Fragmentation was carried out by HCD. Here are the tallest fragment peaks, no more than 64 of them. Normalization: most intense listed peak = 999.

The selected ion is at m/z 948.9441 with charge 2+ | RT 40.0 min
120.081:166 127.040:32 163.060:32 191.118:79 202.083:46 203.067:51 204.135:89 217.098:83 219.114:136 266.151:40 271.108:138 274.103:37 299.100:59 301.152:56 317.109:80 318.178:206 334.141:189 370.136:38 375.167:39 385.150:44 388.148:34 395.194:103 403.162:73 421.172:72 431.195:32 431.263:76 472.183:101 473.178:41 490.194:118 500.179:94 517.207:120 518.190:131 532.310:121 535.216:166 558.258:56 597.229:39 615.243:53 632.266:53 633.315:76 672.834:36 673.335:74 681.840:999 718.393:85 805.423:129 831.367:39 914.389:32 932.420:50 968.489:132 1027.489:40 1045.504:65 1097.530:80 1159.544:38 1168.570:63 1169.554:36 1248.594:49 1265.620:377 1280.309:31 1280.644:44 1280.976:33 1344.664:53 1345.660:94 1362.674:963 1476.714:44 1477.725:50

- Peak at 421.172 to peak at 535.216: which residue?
  gap=114.044; residue=asparagine (N); residue mass=114.043

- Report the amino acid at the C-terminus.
  The residue is lysine (K).

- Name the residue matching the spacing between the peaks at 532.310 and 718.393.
  Peak-to-peak difference 186.083; matches tryptophan (W), residue mass 186.079.

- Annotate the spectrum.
  204.135  y2 +GK
318.178  y3 +N
431.263  y4 +I
532.310  y5 +T
718.393  y6 +W
805.423  y7 +S
968.489  y8 +Y
1097.530  y9 +E
1168.570  y10 +A
1265.620  y11 +P
633.315  y11^2
1362.674  y12 +P
681.840  y12^2
1476.714  y13 +N
219.114  b2 +FA
334.141  b3 +D
421.172  b4 +S
535.216  b5 +N
632.266  b6 +P
301.152  y3-17
1248.594  y11-17
1344.664  y12-18
672.834  y12-18^2
403.162  b4-18
517.207  b5-18
518.190  b5-17
615.243  b6-17
191.118  a2
202.083  SN internal
203.067  DS internal
266.151  PPA internal
274.103  ADS internal
299.100  DSN-18 internal
317.109  DSN internal
375.167  SWT internal
388.148  ADSN internal
395.194  PPAE internal
558.258  PPAEY internal
120.081  immonium F
1477.725  y13+i

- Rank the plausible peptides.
  FADSNPPAEYSWTINGK (high)

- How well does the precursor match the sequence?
  Using the theoretical m/z of 948.9418, one obtains an error of +2.5 ppm.

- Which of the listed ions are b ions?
  b2, b3, b4, b5 and b6.

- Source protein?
  Pregnancy-specific beta-1-glycoprotein 3 (PSG3, Q16557), residues 355 to 371 (shared; other genes: 1).

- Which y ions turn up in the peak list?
  y2, y3, y4, y5, y6, y7, y8, y9, y10, y11, y12 and y13.